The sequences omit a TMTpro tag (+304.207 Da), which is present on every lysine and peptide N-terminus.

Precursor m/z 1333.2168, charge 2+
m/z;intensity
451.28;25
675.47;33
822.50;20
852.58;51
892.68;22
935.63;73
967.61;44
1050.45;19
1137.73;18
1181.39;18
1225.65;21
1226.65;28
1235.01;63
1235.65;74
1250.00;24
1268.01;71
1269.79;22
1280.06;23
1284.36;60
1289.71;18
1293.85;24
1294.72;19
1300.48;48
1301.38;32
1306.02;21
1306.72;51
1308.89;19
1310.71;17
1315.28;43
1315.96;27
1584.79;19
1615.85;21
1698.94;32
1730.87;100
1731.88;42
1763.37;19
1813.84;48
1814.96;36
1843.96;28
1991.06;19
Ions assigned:
451.28: y1
675.47: y3
822.50: y4
852.58: b2
935.63: y5
967.61: b3
1050.45: y6
1225.65: b5
1615.85: b8
1698.94: y11
1730.87: b9
1731.88: b9 isotope
1813.84: y12
1814.96: y12 isotope
1843.96: b10
1991.06: b11
Peptide matches:
- KDDEENYLDLFSHK (confidence 99%)
PTMs: only the fixed ones; Chemical formula: C101[13C]21H188N22[15N]6O37; Cleavages seen: 8 of 13; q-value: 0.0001

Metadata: Taxonomy: Homo sapiens. Experimental condition: strain: HEK293T; material: cultured cells; extract: AHA-labelled newly synthesized proteins, streptavidin enrichment. Proteins were digested with trypsin. Which instrument and fragmentation? Orbitrap Fusion Lumos and CID. Expect fragment mass errors of up to 0.5 m/z.